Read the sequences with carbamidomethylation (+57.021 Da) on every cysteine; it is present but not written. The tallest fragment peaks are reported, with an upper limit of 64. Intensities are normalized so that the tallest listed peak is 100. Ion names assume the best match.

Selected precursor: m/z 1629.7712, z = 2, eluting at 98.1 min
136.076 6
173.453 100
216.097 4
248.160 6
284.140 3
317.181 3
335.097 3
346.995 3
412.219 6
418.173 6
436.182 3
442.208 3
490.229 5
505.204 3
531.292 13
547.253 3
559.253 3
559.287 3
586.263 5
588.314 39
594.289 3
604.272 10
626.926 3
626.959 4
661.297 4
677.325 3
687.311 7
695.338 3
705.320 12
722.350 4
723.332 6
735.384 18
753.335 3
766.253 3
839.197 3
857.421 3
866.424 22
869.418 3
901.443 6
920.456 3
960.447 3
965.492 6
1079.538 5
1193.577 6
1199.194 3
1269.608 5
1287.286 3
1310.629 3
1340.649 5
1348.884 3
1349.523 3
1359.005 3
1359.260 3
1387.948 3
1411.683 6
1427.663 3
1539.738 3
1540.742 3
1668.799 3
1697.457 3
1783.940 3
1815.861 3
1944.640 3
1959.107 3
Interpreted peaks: 248.16 is y2; 531.29 is y4; 588.31 is y5; 735.38 is y6; 866.42 is y7; 965.49 is y8; 1079.54 is y9; 1193.58 is y10; 1340.65 is y11; 1411.68 is y12; 1539.74 is y13; 436.18 is b5; 723.33 is b8; 1310.63 is y22-NH3^2; 418.17 is b5-H2O; 505.20 is b6-H2O; 604.27 is b7-H2O; 705.32 is b8-H2O; 901.44 is b10-H2O; 695.34 is a8; 216.10 is internal SQ; 284.14 is internal PW; 412.22 is internal PVSQ; 442.21 is internal GPWT; 559.29 is internal PVSQF; 586.26 is internal QFYF; 722.35 is internal PVSQFY; 136.08 is Y immonium; 1540.74 is y13 iso1
Best match: GGYGTSVTPVSQFYFQQAFNNVMFGPWTK (confidence 90%)
Mods: none
Theoretical neutral mass: 3257.5281 Da
Intensity explained: 51%
Backbone bonds with an ion: 13 of 28
Taxon: Sulfurospirillum multivorans
Measured neutral mass: 3257.528 Da
Residues the ladder does not order: G1-T5, S6-T8, P9-Q16, P26-W27, T28-K29

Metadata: The study's record names Sulfurospirillum multivorans and Sulfurospirillum cavolei NBRC 109482. Sample conditions: material: cells; extract: crude extract, short SDS gel cleanup. The peptides come from proteins digested with trypsin. The measurements used Orbitrap Fusion as the mass spectrometer and HCD for fragmentation.